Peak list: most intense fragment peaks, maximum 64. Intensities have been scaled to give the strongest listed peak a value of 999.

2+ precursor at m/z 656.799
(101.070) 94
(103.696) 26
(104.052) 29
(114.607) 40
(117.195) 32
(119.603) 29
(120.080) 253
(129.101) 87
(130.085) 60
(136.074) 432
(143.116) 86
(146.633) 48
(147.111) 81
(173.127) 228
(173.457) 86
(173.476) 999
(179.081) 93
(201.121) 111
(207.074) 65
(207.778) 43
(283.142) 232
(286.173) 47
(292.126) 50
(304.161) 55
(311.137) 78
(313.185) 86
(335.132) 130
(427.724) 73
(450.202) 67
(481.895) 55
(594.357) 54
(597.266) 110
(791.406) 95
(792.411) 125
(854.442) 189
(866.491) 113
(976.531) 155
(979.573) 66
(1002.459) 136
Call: YFEYIFGDMK
ID confidence: 90%
Calculated mass: 1311.5846 Da; Matched intensity: 32%; Cleavages seen: 4 of 9; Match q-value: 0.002; Precursor neutral mass: 1311.583 Da; Order not fixed by the main ion series: Y1-F2, E3-I5, G7-M9
Matched peaks:
(101.070) 94 ?
(103.696) 26 ?
(104.052) 29 imm(M)
(114.607) 40 ?
(117.195) 32 ?
(119.603) 29 ?
(120.080) 253 imm(F)
(129.101) 87 y1-H2O
(130.085) 60 y1-NH3
(136.074) 432 imm(Y)
(143.116) 86 ?
(146.633) 48 ?
(147.111) 81 y1
(173.127) 228 ?
(173.457) 86 ?
(173.476) 999 ?
(179.081) 93 ?
(201.121) 111 ?
(207.074) 65 ?
(207.778) 43 ?
(283.142) 232 a2
(286.173) 47 ?
(292.126) 50 ?
(304.161) 55 ?
(311.137) 78 b2
(313.185) 86 ?
(335.132) 130 ?
(427.724) 73 ?
(450.202) 67 y4
(481.895) 55 ?
(594.357) 54 ?
(597.266) 110 y5
(791.406) 95 ?
(792.411) 125 ?
(854.442) 189 ?
(866.491) 113 ?
(976.531) 155 ?
(979.573) 66 ?
(1002.459) 136 y8

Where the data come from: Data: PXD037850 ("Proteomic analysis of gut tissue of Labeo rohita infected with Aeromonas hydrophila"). The sample comes from Labeo rohita. Conditions of this sample: material: intestine tissue; treatment: vehicle (PBS injection); time: 48 hours post infection. enzyme=trypsin. Recorded with HCD fragmentation (instrument: Orbitrap Fusion).